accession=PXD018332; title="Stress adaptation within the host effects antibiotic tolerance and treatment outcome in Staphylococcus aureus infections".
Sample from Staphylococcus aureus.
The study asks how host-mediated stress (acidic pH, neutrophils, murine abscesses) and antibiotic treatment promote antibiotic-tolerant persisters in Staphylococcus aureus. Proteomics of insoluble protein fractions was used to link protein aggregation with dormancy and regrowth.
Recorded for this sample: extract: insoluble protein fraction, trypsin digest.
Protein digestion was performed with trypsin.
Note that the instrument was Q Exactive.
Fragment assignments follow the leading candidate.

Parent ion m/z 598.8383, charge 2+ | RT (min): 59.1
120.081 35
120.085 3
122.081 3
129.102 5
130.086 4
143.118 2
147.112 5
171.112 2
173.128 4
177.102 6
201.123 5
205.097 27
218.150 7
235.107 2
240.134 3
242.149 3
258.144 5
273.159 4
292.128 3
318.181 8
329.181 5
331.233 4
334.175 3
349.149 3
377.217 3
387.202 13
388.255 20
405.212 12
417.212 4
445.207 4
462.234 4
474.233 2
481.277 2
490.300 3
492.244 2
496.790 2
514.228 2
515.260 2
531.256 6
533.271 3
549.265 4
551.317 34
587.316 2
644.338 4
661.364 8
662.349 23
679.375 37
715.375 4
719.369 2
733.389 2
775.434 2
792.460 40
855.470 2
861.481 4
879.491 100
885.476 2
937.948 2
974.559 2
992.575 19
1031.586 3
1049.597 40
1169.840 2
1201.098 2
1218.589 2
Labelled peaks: 879.491 = y8, 792.460 = y7, 1049.597 = y10, 679.375 = y6, 120.081 = F immonium, 551.317 = y5, 205.097 = b2, 662.349 = y6-17, 388.255 = y4, 992.575 = y9, 387.202 = b4-18, 405.212 = b4, 318.181 = b3, 218.150 = y2, 177.102 = a2, 258.144 = int(GLS), 201.123 = y2-17, 147.112 = y1, 129.102 = y1-18, 329.181 = int(SIQ), 462.234 = int(IQYG), 130.086 = y1-17, 861.481 = y8-18, 331.233 = y3, 1031.586 = y10-18, 377.217 = a4, 349.149 = int(QYG), 292.128 = int(QY), 240.134 = int(GLS-18), 334.175 = int(YGL), 242.149 = int(IQ), 496.790 = y9(2+), 171.112 = int(GL), 775.434 = y7-17, 143.118 = int(GL-28), 492.244 = int(SIQY), 974.559 = y9-18
ID: FGLSIQYGLAK
Confidence: 0.99
Precursor mass error: +1.6 ppm | Intensity explained: 85% | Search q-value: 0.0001